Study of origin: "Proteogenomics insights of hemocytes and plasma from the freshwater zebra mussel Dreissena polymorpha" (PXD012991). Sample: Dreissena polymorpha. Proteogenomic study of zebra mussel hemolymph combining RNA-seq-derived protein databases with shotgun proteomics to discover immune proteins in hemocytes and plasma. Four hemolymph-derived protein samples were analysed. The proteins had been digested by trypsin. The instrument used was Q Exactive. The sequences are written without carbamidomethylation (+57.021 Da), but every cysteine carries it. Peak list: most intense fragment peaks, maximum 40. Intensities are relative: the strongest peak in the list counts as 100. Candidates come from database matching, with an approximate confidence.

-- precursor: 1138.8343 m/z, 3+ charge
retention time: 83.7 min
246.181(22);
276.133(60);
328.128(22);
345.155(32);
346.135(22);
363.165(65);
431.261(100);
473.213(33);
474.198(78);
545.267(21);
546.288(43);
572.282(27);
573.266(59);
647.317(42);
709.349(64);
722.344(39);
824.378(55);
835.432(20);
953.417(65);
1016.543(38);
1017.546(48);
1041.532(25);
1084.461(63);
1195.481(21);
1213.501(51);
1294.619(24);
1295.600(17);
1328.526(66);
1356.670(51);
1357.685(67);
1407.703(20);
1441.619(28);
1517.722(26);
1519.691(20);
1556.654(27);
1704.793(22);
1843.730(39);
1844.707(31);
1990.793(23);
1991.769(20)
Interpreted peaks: 246.181 [y2] | 276.133 [internal FQ] | 345.155 [b3-H2O] | 346.135 [b3-NH3] | 363.165 [b3] | 431.261 [y4] | 473.213 [b4-H2O] | 474.198 [b4-NH3] | 546.288 [y5] | 572.282 [b5-H2O] | 573.266 [b5-NH3] | 647.317 [b11-H2O²⁺] | 709.349 [y6] | 824.378 [y7] | 953.417 [y8] | 1041.532 [b9-H2O] | 1084.461 [y9] | 1195.481 [y10-H2O] | 1213.501 [y10] | 1294.619 [b11-NH3] | 1328.526 [y11] | 1407.703 [b12-NH3] | 1441.619 [y12] | 1556.654 [y13] | 1843.730 [y16] | 1990.793 [y17]
Best hit: QSFQVIENLHDLFGDDDLDEMEDYDGQVK (99%)
Mods: none
Calculated mass: 3413.4882 Da
Precursor error: -2.1 ppm
From protein: Enolase-phosphatase E1 (DPMN_088339, A0A9D4QWB2)
Position in protein: 263-291